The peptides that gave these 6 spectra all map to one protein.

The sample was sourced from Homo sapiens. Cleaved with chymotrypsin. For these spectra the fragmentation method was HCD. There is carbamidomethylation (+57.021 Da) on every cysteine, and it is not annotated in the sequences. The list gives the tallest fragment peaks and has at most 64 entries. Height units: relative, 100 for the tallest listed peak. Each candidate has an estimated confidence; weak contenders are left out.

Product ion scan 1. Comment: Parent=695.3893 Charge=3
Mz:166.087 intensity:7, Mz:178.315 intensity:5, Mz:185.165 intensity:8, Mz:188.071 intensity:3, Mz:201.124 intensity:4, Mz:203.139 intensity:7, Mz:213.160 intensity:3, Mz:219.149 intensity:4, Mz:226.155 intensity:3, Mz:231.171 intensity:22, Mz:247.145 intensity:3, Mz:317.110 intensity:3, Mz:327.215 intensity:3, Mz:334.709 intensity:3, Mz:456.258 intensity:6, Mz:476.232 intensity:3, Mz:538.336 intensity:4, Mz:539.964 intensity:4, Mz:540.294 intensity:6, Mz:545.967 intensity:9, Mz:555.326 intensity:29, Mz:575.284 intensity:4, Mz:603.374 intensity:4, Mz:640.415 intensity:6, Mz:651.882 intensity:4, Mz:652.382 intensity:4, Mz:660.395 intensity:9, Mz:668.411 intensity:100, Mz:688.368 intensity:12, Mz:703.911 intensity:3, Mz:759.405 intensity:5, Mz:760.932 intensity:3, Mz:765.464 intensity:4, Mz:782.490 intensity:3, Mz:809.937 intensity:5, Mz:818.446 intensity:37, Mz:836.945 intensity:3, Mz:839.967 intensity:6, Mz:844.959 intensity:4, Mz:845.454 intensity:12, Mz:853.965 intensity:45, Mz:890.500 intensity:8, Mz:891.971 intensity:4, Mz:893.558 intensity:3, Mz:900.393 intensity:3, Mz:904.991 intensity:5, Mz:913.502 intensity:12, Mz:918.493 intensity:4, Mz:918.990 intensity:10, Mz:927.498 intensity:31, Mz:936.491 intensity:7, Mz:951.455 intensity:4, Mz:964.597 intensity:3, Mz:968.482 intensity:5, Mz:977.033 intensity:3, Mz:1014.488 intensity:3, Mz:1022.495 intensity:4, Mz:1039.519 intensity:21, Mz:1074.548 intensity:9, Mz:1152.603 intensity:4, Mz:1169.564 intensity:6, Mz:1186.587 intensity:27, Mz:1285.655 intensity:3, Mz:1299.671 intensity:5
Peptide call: RAVEVLPKAGALNSNDAFVL
Conf.: 99%
Peak identities: 668.411 = b6, 853.965 = b17(2+), 818.446 = b16(2+), 927.498 = b18(2+), 555.326 = b5, 231.171 = y2, 845.454 = b17-NH3(2+), 918.990 = b18-NH3(2+), 660.395 = b13(2+), 456.258 = b4, 640.415 = a6, 809.937 = b16-NH3(2+), 538.336 = int PKAGAL, 219.149 = int FV-CO, 844.959 = b17-H2O(2+), 652.382 = b13-NH3(2+) 13C, 765.464 = b7, 651.882 = b13-NH3(2+), 603.374 = b12(2+), 918.493 = b18-H2O(2+), 334.709 = b6(2+), 760.932 = b15(2+), 247.145 = int FV, 703.911 = b14(2+), 327.215 = b3, 213.160 = y2-H2O, 893.558 = b8, 226.155 = int PK, 964.597 = b9, 317.110 = int SND, 977.033 = b19(2+)

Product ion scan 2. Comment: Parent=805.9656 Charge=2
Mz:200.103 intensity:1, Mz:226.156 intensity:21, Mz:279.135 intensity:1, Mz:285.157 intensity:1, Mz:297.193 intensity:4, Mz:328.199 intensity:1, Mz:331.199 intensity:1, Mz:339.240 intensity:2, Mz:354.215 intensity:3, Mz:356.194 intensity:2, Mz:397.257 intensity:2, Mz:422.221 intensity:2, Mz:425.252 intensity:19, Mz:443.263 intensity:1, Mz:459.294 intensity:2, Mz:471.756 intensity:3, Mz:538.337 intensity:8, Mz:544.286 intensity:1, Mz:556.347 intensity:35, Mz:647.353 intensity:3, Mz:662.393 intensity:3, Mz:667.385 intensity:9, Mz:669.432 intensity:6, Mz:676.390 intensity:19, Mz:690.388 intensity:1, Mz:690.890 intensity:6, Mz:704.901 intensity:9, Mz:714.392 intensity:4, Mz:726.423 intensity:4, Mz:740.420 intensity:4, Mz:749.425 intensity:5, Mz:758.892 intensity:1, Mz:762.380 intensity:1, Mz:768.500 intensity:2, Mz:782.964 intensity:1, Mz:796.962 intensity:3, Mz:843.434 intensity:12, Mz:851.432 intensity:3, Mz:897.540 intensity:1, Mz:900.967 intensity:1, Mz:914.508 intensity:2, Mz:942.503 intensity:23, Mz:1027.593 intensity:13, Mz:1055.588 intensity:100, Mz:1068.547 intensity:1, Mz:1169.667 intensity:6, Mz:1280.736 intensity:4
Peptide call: SAGATRAVEVLPKAGAL
Conf.: 99%
Peak identities: 1055.588 = b11, 556.347 = y6, 942.503 = b10, 226.156 = int PK, 676.390 = b14(2+), 425.252 = int PKAGA, 1027.593 = a11, 843.434 = b9, 704.901 = b15(2+), 667.385 = b14-H2O(2+), 669.432 = y7, 740.420 = b16(2+), 297.193 = int PKA, 1280.736 = b13, 714.392 = b8, 354.215 = int PKAG, 796.962 = p-H2O(2+), 471.756 = b10(2+), 768.500 = y8, 459.294 = y5, 339.240 = int LPK, 422.221 = b9(2+), 914.508 = a10, 897.540 = y9, 544.286 = b6, 331.199 = y4, 328.199 = int KAGA, 200.103 = int AGA

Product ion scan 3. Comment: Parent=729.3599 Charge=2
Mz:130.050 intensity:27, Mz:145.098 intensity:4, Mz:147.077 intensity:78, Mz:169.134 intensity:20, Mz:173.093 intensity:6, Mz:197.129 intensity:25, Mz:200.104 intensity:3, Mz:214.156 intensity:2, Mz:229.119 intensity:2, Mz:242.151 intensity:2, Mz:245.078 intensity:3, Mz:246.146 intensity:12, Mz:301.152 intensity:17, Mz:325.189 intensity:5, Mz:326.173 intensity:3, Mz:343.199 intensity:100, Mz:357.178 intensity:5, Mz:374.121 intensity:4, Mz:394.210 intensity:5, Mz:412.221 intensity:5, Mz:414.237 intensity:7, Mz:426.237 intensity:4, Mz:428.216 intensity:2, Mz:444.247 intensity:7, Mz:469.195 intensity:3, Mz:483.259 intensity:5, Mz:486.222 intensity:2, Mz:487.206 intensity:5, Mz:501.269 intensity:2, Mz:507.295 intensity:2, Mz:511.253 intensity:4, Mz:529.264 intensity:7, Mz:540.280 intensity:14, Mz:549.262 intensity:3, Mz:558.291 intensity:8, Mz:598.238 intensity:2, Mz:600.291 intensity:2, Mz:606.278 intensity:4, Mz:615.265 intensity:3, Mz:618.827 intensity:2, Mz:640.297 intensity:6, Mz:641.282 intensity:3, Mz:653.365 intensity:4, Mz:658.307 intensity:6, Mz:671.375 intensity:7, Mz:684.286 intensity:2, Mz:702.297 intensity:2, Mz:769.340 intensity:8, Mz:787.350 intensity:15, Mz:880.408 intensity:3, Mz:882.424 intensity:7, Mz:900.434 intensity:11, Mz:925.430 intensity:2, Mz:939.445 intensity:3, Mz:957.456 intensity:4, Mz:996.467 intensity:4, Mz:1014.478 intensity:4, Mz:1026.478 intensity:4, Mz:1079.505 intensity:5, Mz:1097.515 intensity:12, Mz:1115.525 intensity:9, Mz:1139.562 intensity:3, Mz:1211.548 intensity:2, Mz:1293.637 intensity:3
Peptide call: TAQLDEELGGTPVQ
Conf.: 99%
Peak identities: 343.199 = y3, 147.077 = y1, 130.050 = y1-NH3, 197.129 = int PV, 169.134 = int PV-CO, 301.152 = b3, 787.350 = b7, 540.280 = y6-H2O, 1097.515 = b11-H2O, 246.146 = y2, 900.434 = b8, 1115.525 = b11, 769.340 = b7-H2O, 558.291 = y6, 414.237 = b4, 444.247 = y4, 529.264 = b5, 671.375 = y7, 882.424 = b8-H2O, 173.093 = b2, 658.307 = b6, 640.297 = b6-H2O, 487.206 = int LDEE, 483.259 = y5-H2O, 357.178 = int QLD, 325.189 = y3-H2O, 1014.478 = b10, 996.467 = b10-H2O, 957.456 = b9, 426.237 = y4-H2O, 374.121 = int DEE, 653.365 = y7-H2O, 145.098 = a2, 1026.478 = y10-H2O, 511.253 = b5-H2O, 939.445 = b9-H2O, 326.173 = y3-NH3, 641.282 = b6-NH3, 200.104 = int AQ, 245.078 = int DE, 1139.562 = y11-H2O, 1293.637 = b13-H2O, 242.151 = int QL, 229.119 = y2-NH3, 486.222 = int QLDE, 501.269 = y5, 214.156 = int QL-CO, 428.216 = int AQLD

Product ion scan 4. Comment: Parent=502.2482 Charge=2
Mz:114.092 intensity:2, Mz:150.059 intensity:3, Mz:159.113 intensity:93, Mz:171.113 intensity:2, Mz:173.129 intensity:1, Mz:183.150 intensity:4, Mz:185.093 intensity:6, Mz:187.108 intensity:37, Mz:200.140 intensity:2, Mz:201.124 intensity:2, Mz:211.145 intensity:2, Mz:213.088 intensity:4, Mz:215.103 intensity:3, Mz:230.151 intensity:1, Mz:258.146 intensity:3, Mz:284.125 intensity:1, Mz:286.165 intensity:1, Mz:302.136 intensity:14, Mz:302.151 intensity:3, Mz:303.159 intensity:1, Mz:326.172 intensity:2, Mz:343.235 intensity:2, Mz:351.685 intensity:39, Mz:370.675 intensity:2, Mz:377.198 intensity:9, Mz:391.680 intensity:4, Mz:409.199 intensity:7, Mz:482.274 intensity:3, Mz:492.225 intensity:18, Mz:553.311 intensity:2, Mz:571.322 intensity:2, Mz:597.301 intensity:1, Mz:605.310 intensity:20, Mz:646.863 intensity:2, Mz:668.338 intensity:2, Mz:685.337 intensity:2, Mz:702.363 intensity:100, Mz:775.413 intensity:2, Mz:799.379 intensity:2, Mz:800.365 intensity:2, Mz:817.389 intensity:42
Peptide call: SVDPLDRAM
Conf.: 99%
Peak identities: 702.363 = y6, 159.113 = a2, 817.389 = y7, 351.685 = y6(2+), 187.108 = b2, 605.310 = y5, 492.225 = y4, 302.136 = b3, 377.198 = y3, 409.199 = y7(2+), 185.093 = int DP-CO, 213.088 = int DP, 183.150 = int PL-CO, 482.274 = int PLDR, 215.103 = int VD, 150.059 = y1, 326.172 = int DPL, 553.311 = int PLDRA, 685.337 = y6-NH3, 800.365 = y7-NH3, 799.379 = y7-H2O, 211.145 = int PL, 303.159 = y5(2+), 284.125 = b3-H2O

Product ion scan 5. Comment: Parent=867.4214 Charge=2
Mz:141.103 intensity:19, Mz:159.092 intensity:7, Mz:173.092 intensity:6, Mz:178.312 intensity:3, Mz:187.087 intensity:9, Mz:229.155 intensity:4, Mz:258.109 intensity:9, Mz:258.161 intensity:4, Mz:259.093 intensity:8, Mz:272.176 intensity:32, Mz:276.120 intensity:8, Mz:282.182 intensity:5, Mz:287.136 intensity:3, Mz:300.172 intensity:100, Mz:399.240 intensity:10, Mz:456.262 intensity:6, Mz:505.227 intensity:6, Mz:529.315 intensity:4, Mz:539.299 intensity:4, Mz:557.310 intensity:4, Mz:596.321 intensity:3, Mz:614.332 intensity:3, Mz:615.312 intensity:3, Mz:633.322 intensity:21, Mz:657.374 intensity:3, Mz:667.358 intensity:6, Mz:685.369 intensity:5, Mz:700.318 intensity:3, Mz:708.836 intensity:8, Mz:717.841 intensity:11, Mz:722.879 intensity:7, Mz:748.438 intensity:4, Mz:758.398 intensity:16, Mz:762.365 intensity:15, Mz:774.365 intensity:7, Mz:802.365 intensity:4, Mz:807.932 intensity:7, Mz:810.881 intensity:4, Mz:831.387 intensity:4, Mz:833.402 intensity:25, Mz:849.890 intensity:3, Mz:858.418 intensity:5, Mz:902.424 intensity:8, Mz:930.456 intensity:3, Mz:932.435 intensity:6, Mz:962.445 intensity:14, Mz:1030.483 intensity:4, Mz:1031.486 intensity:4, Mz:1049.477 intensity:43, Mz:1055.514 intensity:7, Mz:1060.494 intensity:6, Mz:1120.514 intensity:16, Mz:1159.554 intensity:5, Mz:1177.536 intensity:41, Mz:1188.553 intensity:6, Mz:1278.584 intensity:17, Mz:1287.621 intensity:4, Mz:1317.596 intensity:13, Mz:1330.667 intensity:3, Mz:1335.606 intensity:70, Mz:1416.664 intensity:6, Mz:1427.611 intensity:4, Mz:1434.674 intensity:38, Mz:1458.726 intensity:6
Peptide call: LWVGTGASEAEKTGAQE
Conf.: 99%
Peak identities: 300.172 = b2, 1335.606 = y14, 1049.477 = y10, 1177.536 = y12, 1434.674 = y15, 272.176 = a2, 833.402 = y8, 633.322 = y6, 1278.584 = y13, 1120.514 = y11, 762.365 = y7, 962.445 = y9, 1317.596 = y14-H2O, 717.841 = y15(2+), 399.240 = b3, 258.109 = y2-H2O, 276.120 = y2, 708.836 = y15-H2O(2+), 259.093 = y2-NH3, 159.092 = imm(W), 1416.664 = y15-H2O, 667.358 = b7-H2O, 1458.726 = b15, 505.227 = y5, 456.262 = b4, 685.369 = b7, 858.418 = p-H2O(2+), 557.310 = b5, 539.299 = b5-H2O, 802.365 = y16-NH3(2+), 529.315 = a5, 810.881 = y16(2+), 596.321 = b6-H2O, 614.332 = b6, 657.374 = a7, 287.136 = int GTGA, 615.312 = b12(2+), 1330.667 = b13

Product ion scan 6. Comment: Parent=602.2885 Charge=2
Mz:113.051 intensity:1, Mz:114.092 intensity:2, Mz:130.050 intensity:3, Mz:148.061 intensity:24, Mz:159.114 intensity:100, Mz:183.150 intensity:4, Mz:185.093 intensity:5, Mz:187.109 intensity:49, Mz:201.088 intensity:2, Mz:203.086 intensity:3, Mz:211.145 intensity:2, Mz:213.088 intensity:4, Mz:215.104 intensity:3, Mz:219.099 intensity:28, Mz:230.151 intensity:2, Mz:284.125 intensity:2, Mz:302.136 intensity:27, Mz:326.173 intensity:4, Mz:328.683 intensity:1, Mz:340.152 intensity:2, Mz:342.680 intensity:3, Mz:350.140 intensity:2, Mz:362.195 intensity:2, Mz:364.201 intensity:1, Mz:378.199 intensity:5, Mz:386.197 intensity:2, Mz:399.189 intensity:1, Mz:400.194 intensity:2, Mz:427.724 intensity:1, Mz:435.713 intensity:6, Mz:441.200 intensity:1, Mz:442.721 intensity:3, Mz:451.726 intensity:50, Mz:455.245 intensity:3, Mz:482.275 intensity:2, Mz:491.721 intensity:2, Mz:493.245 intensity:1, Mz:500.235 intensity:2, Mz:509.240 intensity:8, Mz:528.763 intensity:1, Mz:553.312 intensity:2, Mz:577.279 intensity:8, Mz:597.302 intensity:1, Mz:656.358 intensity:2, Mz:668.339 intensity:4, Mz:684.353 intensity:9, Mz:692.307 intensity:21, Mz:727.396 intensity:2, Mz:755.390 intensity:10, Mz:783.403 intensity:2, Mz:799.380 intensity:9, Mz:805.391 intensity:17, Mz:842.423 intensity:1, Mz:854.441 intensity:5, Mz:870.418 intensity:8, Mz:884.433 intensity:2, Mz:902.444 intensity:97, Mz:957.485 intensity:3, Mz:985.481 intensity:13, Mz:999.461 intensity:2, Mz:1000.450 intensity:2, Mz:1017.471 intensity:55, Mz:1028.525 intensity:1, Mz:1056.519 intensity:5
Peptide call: SVDPLDRAMAE
Conf.: 99%
Peak identities: 159.114 = a2, 902.444 = y8, 1017.471 = y9, 451.726 = y8(2+), 187.109 = b2, 219.099 = y2, 302.136 = b3, 148.061 = y1, 692.307 = y6, 805.391 = y7, 985.481 = b9, 684.353 = int PLDRAM, 577.279 = y5, 509.240 = y9(2+), 1056.519 = b10, 185.093 = int DP-CO, 854.441 = b8, 183.150 = int PL-CO, 326.173 = int DPL, 213.088 = int DP, 215.104 = int VD, 957.485 = a9, 130.050 = y1-H2O, 203.086 = int AM, 442.721 = y8-H2O(2+), 201.088 = y2-H2O, 999.461 = y9-H2O, 884.433 = y8-H2O, 482.275 = int PLDR, 553.312 = int PLDRA, 211.145 = int PL, 350.140 = y3, 1000.450 = y9-NH3, 783.403 = b7, 500.235 = y9-H2O(2+), 284.125 = b3-H2O, 399.189 = b4, 427.724 = b8(2+), 528.763 = b10(2+), 1028.525 = a10, 493.245 = b9(2+), 441.200 = int DPLD

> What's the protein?
Gelsolin (GSN, P06396).

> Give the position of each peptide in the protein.
TAQLDEELGGTPVQ (510-523), SAGATRAVEVLPKAGAL (572-588), RAVEVLPKAGALNSNDAFVL (577-596), LWVGTGASEAEKTGAQE (604-620), SVDPLDRAM (769-777), SVDPLDRAMAE (769-779).

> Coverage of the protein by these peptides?
Covered residues: 67/782 (9%).